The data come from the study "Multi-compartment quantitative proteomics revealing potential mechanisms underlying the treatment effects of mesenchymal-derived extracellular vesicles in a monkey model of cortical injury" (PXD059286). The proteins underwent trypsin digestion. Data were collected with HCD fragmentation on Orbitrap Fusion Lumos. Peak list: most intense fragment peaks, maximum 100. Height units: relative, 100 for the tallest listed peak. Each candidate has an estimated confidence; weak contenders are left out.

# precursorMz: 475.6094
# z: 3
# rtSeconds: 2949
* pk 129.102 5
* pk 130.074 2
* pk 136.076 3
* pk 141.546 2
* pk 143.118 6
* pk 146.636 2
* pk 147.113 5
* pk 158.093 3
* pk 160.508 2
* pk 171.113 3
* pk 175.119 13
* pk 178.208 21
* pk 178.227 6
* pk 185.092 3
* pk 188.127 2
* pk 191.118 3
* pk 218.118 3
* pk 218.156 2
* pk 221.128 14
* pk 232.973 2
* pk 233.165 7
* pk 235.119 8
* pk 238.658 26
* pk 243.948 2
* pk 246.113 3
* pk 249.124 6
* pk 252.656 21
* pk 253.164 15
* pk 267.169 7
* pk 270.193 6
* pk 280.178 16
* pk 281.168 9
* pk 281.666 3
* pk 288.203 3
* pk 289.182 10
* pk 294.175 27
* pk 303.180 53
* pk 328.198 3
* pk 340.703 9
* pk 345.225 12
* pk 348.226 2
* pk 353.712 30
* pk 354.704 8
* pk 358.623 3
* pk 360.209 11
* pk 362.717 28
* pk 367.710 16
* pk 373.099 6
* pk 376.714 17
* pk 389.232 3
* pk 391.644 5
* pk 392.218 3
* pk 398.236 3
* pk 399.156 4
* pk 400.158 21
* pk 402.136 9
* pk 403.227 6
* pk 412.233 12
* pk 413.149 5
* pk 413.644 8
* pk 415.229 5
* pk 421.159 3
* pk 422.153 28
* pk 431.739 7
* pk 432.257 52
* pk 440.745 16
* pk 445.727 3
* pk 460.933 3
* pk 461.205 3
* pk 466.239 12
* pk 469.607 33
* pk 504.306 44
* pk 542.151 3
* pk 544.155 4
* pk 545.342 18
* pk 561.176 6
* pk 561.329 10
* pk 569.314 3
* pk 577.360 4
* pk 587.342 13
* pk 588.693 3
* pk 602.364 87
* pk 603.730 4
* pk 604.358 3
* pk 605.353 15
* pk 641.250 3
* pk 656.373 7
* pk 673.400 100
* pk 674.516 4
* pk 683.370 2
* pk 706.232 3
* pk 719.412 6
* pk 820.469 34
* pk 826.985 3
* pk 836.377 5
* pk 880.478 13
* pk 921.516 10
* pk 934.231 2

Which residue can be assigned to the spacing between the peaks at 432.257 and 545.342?
The gap amounts to 113.085; the matching residue is leucine or isoleucine (L/I) at residue mass 113.084.

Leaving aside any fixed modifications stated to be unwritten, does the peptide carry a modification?
Nope.

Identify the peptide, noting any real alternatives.
1. IRPHTFAGLSGLR: almost certain

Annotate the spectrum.
GL-CO internal (143.118), y1-NH3 (158.093), GL internal (171.113), y1 (175.119), TF-CO internal (221.128), PH internal (235.119), TF internal (249.124), b4²⁺ (252.656), b2-NH3 (253.164), b2 (270.193), y2 (288.203), b5-H2O²⁺ (294.175), b5²⁺ (303.180), y3-NH3 (328.198), y3 (345.225), b6-H2O²⁺ (367.710), b6²⁺ (376.714), b7-H2O²⁺ (403.227), b7²⁺ (412.233), y4-NH3 (415.229), b8-H2O²⁺ (431.739), y4 (432.257), b8²⁺ (440.745), precursor-H2O³⁺ (469.607), b4 (504.306), y5 (545.342), b11²⁺ (569.314), a5 (577.360), b5-H2O (587.342), y6 (602.364), b5 (605.353), y12²⁺ (656.373), y7 (673.400), y8 (820.469), b8 (880.478), y9 (921.516)

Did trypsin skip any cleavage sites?
Zero missed sites.

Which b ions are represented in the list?
b2, b4, b5, b6, b7, b8 and b11.

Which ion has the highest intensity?
m/z 673.400 is labelled y7, which refers to the last 7 residues (AGLSGLR), charge 1+.